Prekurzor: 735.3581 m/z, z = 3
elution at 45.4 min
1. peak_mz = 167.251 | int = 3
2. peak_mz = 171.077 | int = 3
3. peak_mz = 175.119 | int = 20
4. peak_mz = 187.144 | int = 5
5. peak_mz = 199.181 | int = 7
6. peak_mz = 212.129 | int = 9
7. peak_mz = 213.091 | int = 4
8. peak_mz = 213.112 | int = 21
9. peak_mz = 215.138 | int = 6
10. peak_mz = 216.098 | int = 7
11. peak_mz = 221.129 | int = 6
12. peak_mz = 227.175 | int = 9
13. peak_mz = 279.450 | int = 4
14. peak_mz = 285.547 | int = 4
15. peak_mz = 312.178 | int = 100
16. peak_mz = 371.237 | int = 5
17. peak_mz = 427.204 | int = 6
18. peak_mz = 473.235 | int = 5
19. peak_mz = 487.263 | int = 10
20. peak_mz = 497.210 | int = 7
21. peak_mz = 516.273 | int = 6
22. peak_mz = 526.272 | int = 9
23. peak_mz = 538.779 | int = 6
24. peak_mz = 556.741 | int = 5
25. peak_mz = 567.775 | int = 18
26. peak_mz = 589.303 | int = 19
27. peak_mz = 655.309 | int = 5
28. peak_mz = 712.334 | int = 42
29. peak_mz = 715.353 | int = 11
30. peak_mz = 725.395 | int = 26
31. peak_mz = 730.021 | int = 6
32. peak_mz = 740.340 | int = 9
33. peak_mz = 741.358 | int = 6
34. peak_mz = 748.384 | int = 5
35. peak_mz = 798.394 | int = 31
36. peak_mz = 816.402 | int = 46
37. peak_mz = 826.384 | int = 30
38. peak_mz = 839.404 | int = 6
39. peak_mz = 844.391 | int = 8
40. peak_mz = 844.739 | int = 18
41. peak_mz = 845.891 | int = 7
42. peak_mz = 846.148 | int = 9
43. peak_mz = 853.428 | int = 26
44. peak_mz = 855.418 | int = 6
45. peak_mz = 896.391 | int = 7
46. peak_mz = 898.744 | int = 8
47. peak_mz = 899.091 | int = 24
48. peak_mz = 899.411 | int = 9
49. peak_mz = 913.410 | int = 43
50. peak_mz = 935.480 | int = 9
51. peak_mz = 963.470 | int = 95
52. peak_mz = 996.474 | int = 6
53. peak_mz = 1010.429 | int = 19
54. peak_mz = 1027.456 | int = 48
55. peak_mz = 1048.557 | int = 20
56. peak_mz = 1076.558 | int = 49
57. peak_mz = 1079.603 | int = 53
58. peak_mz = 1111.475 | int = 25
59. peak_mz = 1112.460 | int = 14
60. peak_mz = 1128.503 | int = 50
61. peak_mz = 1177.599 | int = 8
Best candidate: SGSRVPMTFITNSNGEVDHR, confident
Chemical formula: C91H146N30O32S | Precursor mass error: +3.8 ppm | Intensity explained: 67% | Bond coverage: 14 of 19 | Order not shown by the fragments: S1-V5, P6-M7
Ions assigned: 175.119 -> y1, 312.178 -> y2, 427.204 -> y3, 526.272 -> y4, 655.309 -> y5, 712.334 -> y6, 826.384 -> y7, 913.410 -> y8, 1027.456 -> y9, 1128.503 -> y10, 487.263 -> b5, 715.353 -> b7, 816.402 -> b8, 963.470 -> b9, 1076.558 -> b10, 538.779 -> b10++, 1177.599 -> b11, 589.303 -> b11++, 896.391 -> y8-NH3, 1010.429 -> y9-NH3, 1111.475 -> y10-NH3, 798.394 -> b8-H2O, 473.235 -> b9-H2O++, 935.480 -> a9, 1048.557 -> a10, 187.144 -> int. IT-CO, 215.138 -> int. IT, 216.098 -> int. TN

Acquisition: Organism(s): Homo sapiens. The proteins had been digested by trypsin. Acquired with HCD fragmentation.